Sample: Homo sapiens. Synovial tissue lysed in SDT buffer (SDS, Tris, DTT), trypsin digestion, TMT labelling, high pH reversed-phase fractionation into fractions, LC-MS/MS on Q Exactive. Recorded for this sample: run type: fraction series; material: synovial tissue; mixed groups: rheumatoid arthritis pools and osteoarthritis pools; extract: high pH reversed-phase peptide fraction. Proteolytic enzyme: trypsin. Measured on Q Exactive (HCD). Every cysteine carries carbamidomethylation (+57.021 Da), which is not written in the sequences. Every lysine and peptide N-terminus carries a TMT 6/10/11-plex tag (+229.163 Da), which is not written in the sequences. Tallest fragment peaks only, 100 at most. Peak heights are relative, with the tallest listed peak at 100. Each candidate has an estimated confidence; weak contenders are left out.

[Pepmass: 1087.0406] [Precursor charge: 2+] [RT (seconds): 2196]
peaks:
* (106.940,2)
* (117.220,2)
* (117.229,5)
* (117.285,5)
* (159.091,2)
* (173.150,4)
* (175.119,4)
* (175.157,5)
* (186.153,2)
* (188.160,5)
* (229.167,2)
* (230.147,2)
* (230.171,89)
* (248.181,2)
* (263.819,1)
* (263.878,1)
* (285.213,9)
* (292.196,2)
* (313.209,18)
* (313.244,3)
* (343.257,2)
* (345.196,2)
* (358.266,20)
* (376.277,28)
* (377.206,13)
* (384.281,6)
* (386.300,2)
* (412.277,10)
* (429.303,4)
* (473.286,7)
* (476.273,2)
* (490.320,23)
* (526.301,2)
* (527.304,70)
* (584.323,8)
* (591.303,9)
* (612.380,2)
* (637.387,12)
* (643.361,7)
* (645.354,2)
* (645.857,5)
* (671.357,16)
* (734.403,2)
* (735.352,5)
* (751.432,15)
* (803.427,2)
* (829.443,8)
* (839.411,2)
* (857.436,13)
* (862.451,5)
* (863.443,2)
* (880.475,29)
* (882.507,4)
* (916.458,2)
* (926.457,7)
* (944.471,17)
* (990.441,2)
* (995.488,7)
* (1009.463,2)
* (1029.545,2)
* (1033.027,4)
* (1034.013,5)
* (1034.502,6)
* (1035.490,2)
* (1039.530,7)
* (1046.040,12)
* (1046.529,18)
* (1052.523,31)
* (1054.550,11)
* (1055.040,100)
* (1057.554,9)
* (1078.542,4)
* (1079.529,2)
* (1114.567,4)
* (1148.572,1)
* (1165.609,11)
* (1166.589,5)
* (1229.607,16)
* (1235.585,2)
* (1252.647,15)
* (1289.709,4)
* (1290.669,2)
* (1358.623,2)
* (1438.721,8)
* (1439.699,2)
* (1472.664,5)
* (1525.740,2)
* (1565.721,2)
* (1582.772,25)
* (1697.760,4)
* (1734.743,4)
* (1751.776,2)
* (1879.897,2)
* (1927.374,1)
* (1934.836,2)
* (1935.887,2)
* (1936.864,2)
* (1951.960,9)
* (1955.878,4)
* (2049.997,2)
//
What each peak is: 376.28 y1+, 490.32 y2+, 637.39 y3+, 751.43 y4+, 880.48 y5+, 1052.52 y7+, 1165.61 y8+, 1252.65 y9+, 1438.72 y10+, 1525.74 y11+, 1582.77 y12+, 377.21 b1+, 476.27 b2+, 591.30 b3+, 735.35 b5+, 358.27 y1-H2O+, 734.40 y4-NH3+, 863.44 y5-NH3+, 1035.49 y7-NH3+, 1148.57 y8-NH3+, 412.28 b2-CH4SO+, 527.30 b3-CH4SO+, 584.32 b4-CH4SO+, 671.36 b5-CH4SO+, 857.44 b6-CH4SO+, 944.47 b7-CH4SO+, 1057.55 b8-CH4SO+, 1229.61 b10-CH4SO+, 1055.04 p-CH4SO++, 159.09 immonium W, 230.17 tag ion
Candidates, best first:
- M(ox)VDGSWSIGDENFNK, 99%
Chemical formula: C89[13C]8H147N21[15N]2O31S | Calculated mass: 2172.0563 Da | Precursor mass error: +4.8 ppm | Intensity explained: 68% | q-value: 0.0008 | Protein: Collagen alpha-1(XIV) chain (COL14A1, Q05707) | Protein's organism: Homo sapiens | Precursor neutral mass: 2172.067 Da | Peptide ends: one end was not made by the enzyme | Residues the ladder does not order: G9-D10